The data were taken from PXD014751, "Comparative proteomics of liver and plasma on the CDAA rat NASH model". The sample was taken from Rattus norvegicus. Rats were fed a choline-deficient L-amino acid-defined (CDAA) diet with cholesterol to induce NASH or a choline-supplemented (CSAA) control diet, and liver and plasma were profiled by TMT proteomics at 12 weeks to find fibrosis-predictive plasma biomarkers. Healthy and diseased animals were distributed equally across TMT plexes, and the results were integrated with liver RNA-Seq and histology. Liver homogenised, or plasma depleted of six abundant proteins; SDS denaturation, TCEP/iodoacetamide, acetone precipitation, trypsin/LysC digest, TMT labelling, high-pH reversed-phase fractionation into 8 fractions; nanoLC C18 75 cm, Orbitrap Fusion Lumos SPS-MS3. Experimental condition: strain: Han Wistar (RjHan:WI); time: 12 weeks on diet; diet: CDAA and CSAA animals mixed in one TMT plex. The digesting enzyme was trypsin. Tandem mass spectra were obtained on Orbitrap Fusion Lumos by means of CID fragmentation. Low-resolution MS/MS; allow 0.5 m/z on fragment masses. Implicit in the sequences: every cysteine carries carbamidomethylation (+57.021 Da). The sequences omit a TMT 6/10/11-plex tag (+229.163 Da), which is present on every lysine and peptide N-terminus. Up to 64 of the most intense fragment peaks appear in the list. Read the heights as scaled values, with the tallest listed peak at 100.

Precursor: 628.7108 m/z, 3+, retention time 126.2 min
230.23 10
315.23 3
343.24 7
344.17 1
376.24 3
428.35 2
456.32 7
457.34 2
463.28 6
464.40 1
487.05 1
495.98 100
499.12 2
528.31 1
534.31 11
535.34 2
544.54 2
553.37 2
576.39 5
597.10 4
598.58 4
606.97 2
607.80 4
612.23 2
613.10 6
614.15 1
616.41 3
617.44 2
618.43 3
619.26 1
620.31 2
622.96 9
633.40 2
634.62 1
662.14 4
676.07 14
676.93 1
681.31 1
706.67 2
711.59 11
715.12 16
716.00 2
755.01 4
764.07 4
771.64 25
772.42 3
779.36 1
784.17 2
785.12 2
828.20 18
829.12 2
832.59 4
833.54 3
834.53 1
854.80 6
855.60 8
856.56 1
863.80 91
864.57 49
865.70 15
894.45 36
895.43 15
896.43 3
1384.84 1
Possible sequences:
  LICYDKVASK | very high
Mods: only the fixed ones
Molecular formula: C77[13C]12H149N16[15N]3O22S
Monoisotopic mass: 1883.1159 Da
Mass error: -2.8 ppm
Matched intensity: 49%
Backbone bonds with an ion: 7 of 9
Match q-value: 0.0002
From protein: Carbonic anhydrase 2 (Ca2, P27139)
Protein positions: 48-57
Protein's organism: Rattus norvegicus
Neutral mass: 1883.111 Da
Peak assignments:
* 315.23 = a1
* 343.24 = b1
* 376.24 = y1
* 428.35 = a2
* 456.32 = b2
* 457.34 = b2 iso1
* 463.28 = y2
* 464.40 = y2 iso1
* 495.98 = y5++
* 534.31 = y3
* 535.34 = y3 iso1
* 553.37 = y6++
* 622.96 = p-H2O+++
* 676.07 = b7++
* 711.59 = b8++
* 715.12 = y8++
* 755.01 = b9++
* 771.64 = y9++
* 894.45 = b5
* 895.43 = b5 iso1